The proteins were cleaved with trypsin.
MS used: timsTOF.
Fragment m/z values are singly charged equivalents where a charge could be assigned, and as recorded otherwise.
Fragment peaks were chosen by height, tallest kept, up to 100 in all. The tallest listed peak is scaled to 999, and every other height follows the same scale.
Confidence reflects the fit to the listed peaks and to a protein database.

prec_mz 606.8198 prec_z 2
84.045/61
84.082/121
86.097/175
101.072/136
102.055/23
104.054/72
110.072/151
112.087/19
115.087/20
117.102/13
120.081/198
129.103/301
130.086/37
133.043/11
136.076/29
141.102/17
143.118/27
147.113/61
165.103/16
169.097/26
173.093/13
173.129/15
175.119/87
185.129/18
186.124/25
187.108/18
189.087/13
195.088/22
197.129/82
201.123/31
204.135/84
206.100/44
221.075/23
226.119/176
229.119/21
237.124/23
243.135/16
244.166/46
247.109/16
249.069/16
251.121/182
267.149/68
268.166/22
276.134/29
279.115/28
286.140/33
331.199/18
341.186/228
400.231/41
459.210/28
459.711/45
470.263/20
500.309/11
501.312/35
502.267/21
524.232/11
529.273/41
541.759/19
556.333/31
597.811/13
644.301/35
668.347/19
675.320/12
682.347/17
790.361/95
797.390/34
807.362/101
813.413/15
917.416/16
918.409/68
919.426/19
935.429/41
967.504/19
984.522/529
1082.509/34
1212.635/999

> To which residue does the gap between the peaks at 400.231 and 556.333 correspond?
The gap equals 156.102 and corresponds to arginine (R), which has a residue mass of 156.101.

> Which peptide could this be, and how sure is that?
LDGLEERPQR
Confidence in the match: near certain, 98%

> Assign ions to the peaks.
p 1212.635, y(8) 984.522, immonium L/I 86.097, immonium Q 101.072, y(1) 175.119, immonium E-H2O 84.045, y(3) 400.231, y(6)-NH3 797.390, b(3) 286.140, y(4) 556.333, a(2) 201.123, immonium E 102.055, b(2) 229.119, immonium R-NH3 112.087, y(5)-NH3 668.347, y(8)-NH3 967.504, b(7) 813.413, p-H2O^2+ 597.811

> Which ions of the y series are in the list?
y1, y3, y4 and y8.